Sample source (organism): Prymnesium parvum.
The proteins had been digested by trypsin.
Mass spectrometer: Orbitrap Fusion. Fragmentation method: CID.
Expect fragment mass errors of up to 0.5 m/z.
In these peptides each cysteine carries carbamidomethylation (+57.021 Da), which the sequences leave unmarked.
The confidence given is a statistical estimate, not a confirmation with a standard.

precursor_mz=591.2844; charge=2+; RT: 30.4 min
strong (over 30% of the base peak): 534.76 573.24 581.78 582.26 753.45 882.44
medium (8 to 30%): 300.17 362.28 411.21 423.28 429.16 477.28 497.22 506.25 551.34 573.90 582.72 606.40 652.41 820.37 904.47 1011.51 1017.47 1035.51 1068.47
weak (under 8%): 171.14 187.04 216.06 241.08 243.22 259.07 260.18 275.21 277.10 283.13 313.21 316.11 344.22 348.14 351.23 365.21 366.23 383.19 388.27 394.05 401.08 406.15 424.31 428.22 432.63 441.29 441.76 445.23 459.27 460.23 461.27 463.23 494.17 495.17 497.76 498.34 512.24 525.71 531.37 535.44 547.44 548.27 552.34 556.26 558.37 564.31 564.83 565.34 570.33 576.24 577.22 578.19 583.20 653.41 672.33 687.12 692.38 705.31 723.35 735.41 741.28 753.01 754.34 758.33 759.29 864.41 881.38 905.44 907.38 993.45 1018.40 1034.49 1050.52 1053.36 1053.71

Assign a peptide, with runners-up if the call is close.
LGEEFEDSKK [firm]

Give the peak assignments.
171.14: b2
275.21: y2
300.17: b3
344.22: y3-H2O
362.28: y3
411.21: b4-H2O
429.16: b4
459.27: y4-H2O
477.28: y4
497.22: y8-H2O²⁺
506.25: y8²⁺
534.76: y9²⁺
548.27: a5
558.37: b5-H2O
576.24: b5
582.26: precursor-H2O²⁺
606.40: y5
705.31: b6
735.41: y6-H2O
753.45: y6
754.34: y6 iso1
820.37: b7
864.41: y7-H2O
882.44: y7
907.38: b8
993.45: y8-H2O
1011.51: y8
1017.47: b9-H2O
1035.51: b9
1050.52: y9-H2O
1068.47: y9